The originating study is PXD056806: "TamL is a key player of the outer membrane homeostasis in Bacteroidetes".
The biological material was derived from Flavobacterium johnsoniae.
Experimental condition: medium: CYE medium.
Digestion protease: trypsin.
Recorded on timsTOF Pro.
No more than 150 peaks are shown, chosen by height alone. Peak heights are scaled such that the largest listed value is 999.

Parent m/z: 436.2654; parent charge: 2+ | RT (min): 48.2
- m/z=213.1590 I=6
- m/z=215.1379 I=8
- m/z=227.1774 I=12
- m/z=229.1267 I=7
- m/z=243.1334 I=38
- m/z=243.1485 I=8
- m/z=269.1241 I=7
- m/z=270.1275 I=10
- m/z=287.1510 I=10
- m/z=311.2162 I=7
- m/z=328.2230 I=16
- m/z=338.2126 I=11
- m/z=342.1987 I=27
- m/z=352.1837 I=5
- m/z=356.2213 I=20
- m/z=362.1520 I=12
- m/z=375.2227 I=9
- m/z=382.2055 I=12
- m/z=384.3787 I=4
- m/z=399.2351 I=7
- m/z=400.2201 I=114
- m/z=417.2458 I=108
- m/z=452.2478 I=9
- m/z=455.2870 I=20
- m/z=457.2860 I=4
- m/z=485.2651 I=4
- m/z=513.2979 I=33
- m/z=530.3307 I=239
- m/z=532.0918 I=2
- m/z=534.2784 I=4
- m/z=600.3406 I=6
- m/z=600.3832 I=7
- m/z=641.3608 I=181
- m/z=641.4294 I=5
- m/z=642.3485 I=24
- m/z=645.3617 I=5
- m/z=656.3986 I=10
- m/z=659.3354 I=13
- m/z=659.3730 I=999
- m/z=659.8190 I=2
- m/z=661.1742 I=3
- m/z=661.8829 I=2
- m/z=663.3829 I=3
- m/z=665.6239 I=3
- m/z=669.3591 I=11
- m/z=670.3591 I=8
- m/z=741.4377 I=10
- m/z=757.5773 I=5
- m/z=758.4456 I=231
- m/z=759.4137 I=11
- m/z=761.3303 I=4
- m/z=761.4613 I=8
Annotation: y3 = 417.2458, y4 = 530.3307, y5 = 659.3730, y6 = 758.4456, b2 = 213.1590, b3 = 342.1987, b4 = 455.2870, y3-H2O = 399.2351, y3-NH3 = 400.2201, y5-H2O = 641.3608, y5-NH3 = 642.3485, int(EI-CO) = 215.1379, int(IL) = 227.1774, int(EI) = 243.1334, int(EIL) = 356.2213
Candidate peptides:
1. LVEILER | very strong, 99%
Molecular formula: C39H70N10O12
Monoisotopic mass: 870.5175 Da
Intensity explained: 87%
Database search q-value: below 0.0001
Protein match: Small ribosomal subunit protein uS17 (rpsQ, A0A1M5L8M4)
Residues: 78-84
Measured neutral mass: 870.516 Da
Stretches of unproven order: L5-R7